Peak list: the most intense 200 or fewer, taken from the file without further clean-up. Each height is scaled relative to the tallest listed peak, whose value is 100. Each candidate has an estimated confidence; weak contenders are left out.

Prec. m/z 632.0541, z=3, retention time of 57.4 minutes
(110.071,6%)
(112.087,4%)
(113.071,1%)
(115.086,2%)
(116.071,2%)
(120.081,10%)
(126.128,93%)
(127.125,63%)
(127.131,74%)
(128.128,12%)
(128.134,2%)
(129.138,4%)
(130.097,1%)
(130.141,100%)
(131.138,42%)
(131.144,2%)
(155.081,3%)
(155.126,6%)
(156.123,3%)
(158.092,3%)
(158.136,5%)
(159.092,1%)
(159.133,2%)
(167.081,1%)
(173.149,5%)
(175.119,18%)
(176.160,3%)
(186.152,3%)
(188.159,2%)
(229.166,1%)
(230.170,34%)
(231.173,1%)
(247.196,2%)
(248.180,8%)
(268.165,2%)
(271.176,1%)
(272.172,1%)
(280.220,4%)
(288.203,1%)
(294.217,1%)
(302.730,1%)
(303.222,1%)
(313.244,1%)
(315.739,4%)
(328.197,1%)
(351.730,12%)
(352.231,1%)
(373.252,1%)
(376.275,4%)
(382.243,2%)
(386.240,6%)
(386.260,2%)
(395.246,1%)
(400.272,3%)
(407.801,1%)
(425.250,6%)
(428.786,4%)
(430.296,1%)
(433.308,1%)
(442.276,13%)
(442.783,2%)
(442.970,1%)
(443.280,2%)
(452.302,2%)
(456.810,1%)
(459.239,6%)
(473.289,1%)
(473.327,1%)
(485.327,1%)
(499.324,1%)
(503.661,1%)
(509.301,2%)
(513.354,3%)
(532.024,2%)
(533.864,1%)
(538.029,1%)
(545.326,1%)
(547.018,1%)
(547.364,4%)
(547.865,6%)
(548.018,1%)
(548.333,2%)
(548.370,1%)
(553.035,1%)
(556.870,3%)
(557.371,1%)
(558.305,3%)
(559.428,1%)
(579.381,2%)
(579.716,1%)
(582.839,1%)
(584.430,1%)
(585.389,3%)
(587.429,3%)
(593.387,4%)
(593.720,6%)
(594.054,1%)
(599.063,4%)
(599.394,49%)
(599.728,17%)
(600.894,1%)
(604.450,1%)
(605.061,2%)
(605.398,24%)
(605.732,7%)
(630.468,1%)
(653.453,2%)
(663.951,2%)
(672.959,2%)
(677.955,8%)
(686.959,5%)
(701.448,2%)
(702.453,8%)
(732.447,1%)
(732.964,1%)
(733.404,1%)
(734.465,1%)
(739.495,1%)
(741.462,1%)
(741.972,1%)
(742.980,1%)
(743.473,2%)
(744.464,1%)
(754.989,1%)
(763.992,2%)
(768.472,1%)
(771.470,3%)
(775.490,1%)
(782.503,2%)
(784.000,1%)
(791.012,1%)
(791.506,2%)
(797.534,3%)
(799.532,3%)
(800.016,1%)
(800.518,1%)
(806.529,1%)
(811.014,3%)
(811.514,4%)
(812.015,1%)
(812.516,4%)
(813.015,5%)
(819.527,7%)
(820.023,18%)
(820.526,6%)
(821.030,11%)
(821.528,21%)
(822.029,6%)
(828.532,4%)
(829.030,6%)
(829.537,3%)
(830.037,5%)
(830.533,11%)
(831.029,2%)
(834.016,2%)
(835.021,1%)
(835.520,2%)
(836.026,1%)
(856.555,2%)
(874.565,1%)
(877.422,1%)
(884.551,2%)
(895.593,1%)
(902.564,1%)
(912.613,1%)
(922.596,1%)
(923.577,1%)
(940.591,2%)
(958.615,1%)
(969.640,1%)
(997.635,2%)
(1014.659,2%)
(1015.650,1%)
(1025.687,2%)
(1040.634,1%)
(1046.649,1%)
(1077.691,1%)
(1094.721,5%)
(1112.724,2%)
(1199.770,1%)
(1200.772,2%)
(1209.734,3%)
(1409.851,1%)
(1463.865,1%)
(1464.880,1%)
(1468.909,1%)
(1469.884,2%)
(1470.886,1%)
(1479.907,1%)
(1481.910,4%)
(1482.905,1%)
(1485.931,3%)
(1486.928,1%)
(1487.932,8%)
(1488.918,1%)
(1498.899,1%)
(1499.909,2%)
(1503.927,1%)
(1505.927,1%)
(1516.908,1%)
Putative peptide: [TMT6plex]-K[TMT6plex]DS[Phospho]LLK[TMT6plex]PGLR 99%
Modifications: a TMT 6/10/11-plex tag on the N-terminus, a TMT 6/10/11-plex tag on K1, phosphorylation on S3 and a TMT 6/10/11-plex tag on K6
Molecular formula: C74[13C]12H152N18[15N]3O23P
Cleavages seen: 8 of 9
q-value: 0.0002
Protein: Leucine-rich repeat and calponin homology domain-containing protein 4 (LRCH4, O75427)
Position in protein: 430-439
Organism: Homo sapiens
Residues whose order the peaks leave open: P7-G8
Interpreted peaks:
* 130.14 = reporter
* 126.13 = reporter
* 127.13 = reporter
* 127.13 = reporter
* 599.39 = p-H3PO4 3+
* 131.14 = reporter
* 230.17 = tag ion
* 175.12 = y1
* 599.73 = p-H3PO4 3+ isotope
* 442.28 = y4
* 128.13 = reporter
* 351.73 = b2 2+
* 702.45 = b2
* 677.96 = b6-H3PO4 2+
* 425.25 = y4-NH3
* 547.87 = y8-H3PO4 2+
* 386.24 = b3-H3PO4 2+
* 1094.72 = y8-H3PO4
* 112.09 = imm. R-NH3
* 129.14 = reporter
* 799.53 = y5
* 513.35 = y7 2+
* 158.09 = y1-NH3
* 400.27 = y5 2+
* 587.43 = b1
* 771.47 = b3-H3PO4
* 268.17 = int. PGL
* 997.64 = b5-H3PO4
* 128.13 = reporter
* 884.55 = b4-H3PO4
* 131.14 = reporter
* 443.28 = y4 isotope
* 782.50 = y5-NH3
* 559.43 = a1
* 294.22 = b1 2+
* 499.32 = b5-H3PO4 2+
* 912.61 = y6
* 456.81 = y6 2+
* 271.18 = y2-NH3
* 352.23 = b2 2+ isotope
* 231.17 = tag ion isotope
* 328.20 = y3-NH3
* 584.43 = int. LLK[TMT6plex]
* 288.20 = y2
* 754.99 = b8-H3PO4 2+
* 895.59 = y6-NH3
* 548.37 = y8-H3PO4 2+ isotope

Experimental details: Biological source: Homo sapiens. The digestion used trypsin. Mass spectrometer: Q Exactive.